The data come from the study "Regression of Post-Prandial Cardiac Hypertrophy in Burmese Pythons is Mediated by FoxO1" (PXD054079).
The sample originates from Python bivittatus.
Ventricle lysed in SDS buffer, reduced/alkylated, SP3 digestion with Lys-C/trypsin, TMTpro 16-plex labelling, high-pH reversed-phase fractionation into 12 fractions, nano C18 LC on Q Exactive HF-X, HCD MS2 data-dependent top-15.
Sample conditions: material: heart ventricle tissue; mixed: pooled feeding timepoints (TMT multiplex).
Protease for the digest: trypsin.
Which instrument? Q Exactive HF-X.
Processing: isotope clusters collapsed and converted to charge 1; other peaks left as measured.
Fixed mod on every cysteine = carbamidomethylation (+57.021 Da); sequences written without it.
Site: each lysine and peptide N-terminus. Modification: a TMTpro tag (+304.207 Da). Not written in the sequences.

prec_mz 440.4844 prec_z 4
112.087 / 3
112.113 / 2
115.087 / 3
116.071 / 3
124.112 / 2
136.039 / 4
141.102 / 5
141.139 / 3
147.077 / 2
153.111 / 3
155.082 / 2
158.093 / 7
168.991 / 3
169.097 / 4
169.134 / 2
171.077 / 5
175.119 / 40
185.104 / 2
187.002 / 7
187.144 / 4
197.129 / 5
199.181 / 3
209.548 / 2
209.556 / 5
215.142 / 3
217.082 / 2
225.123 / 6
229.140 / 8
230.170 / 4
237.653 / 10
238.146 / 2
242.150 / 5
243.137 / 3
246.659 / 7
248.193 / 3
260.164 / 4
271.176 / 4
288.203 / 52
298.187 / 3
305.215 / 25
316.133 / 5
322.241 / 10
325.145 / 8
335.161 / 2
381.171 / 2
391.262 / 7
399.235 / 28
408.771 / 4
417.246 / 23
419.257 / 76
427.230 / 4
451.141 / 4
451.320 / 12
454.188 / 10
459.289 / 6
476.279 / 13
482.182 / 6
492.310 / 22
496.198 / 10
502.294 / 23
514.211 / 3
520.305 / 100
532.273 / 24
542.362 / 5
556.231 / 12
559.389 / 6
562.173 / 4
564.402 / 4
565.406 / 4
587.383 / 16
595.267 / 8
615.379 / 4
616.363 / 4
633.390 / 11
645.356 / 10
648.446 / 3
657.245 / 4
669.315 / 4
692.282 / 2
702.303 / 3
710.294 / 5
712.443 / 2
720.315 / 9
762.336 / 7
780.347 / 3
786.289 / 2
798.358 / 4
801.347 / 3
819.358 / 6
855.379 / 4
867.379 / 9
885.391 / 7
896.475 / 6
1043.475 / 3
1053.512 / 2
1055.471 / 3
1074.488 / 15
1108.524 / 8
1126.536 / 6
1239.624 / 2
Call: NTLLQSELDELR + an aluminium ion in place of three protons (+23.958 Da) (site open), 0.90
Taxon: Python bivittatus | Observed mass: 1757.908 Da
Explained peaks: 175.119 (y1) | 288.203 (y2) | 417.246 (y3) | 556.231 (y4) | 669.315 (y5) | 335.161 (y5^2+) | 798.358 (y6) | 885.391 (y7) | 1126.536 (y9) | 1239.624 (y10) | 419.257 (b1) | 520.305 (b2) | 633.390 (b3) | 158.093 (y1-NH3) | 271.176 (y2-NH3) | 399.235 (y3-H2O) | 780.347 (y6-H2O) | 867.379 (y7-H2O) | 1108.524 (y9-H2O) | 502.294 (b2-H2O) | 615.379 (b3-H2O) | 616.363 (b3-NH3) | 391.262 (a1) | 492.310 (a2) | 217.082 (internal SE) | 242.150 (internal LQ) | 112.087 (immonium R-NH3) | 305.215 (whole tag)